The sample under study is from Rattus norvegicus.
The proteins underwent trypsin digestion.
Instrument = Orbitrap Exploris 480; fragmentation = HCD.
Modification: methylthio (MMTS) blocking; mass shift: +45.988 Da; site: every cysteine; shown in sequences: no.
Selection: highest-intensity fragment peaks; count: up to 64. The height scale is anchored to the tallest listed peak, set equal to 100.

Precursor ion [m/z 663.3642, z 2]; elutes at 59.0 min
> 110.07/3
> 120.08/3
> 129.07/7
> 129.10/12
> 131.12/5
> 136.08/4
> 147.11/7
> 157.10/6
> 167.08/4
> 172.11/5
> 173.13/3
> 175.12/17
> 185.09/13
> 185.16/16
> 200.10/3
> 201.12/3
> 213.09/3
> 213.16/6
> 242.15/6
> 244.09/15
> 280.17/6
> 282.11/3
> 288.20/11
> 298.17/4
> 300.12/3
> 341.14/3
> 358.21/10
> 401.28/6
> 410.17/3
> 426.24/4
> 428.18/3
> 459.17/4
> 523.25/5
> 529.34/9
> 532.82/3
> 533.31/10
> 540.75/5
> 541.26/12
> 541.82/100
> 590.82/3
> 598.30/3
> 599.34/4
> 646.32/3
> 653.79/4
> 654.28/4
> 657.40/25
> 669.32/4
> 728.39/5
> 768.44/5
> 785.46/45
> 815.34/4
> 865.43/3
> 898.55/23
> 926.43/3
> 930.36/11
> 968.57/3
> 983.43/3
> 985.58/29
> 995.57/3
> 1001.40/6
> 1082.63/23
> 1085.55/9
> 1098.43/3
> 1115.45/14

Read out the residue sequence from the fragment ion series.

The precursor at m/z 663.3642 with charge 2+ has a neutral mass of 1324.714 Da.

y series (read from the C-terminus; start 19.018, water plus a proton):
y1 175.12: +156.10 = R
y2 288.20: +113.08 = L/I
y3 401.28: +113.08 = L/I
y4 529.34: +128.06 = Q
y5 657.40: +128.06 = Q
y6 785.46: +128.06 = Q
y7 898.55: +113.09 = L/I
y8 985.58: +87.03 = S
y9 1082.63: +97.05 = P
Spacing between the final y ion and MH+: 243.09 = a gap that fits D + Q, or E + N, or G + W (order open)

Stepping through the b ions from the N-terminus, beginning from a proton (1.007):
b? 129.07: +128.06 = a gap that fits Q, or A + G (order open)
b? 244.09: +115.02 = D
b? 341.14: +97.05 = P
b? 428.18: +87.04 = S
b? 541.26: +113.08 = L/I
b? 669.32: +128.06 = Q

That gives <128.06>DPSLQQQLLR; these steps do not settle the rest. Read L as L or I.

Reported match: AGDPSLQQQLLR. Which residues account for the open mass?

128.06: AG, 128.059 by calculation
Total: 1324.710 Da calculated, 1324.714 Da from the precursor.

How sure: 99%
Annotated peaks: b2 at 129.07, internal-PS-CO at 157.10, internal-PS-H2O at 167.08, internal-SL-CO at 173.13, y1 at 175.12, internal-PS at 185.09, internal-SL at 201.12, internal-DP at 213.09, internal-LQ at 242.15, b3 at 244.09, internal-PSL-H2O at 280.17, internal-DPS-H2O at 282.11, y2 at 288.20, internal-PSL at 298.17, internal-DPS at 300.12, b4 at 341.14, y3 at 401.28, b5-H2O at 410.17, internal-PSLQ at 426.24, b5 at 428.18, b6-H2O at 523.25, y4 at 529.34, y9-H2O++ at 532.82, y9-NH3++ at 533.31, b6 at 541.26, y9++ at 541.82, y10-NH3++ at 590.82, y5 at 657.40, b7 at 669.32, y6-NH3 at 768.44, y6 at 785.46, y7 at 898.55, y8 at 985.58, y9 at 1082.63